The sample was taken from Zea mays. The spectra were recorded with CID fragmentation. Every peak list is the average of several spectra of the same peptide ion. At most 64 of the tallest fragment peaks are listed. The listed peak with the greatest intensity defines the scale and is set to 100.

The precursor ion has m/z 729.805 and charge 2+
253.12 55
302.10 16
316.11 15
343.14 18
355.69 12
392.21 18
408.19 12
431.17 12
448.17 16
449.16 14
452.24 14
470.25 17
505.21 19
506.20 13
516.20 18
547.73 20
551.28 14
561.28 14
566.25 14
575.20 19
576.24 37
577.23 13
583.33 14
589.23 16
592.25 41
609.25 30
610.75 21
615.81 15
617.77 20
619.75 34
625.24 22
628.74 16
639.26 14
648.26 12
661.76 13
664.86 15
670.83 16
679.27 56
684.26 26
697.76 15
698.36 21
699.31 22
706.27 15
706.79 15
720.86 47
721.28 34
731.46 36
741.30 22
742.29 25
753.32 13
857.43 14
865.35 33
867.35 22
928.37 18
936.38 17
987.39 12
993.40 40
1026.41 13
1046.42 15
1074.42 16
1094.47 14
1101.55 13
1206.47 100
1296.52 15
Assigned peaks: 253.12 y2, 505.21 y4, 592.25 y5, 679.27 y6, 865.35 y7, 936.38 y8, 993.40 y9, 1094.47 y10, 547.73 y10++, 576.24 y11++, 619.75 y12++, 648.26 y13++, 867.35 b9, 1206.47 b12, 610.75 y12-H2O++, 639.26 y13-H2O++, 448.17 b5-H2O, 721.28 precursor-NH3++
Assignment: YGSGTGAWSSHDPH
Probability: 0.99
PTMs: none
Chemical formula: C63H83N19O22
Intensity explained: 42%
Residues the ladder does not order: H11-D12, P13-H14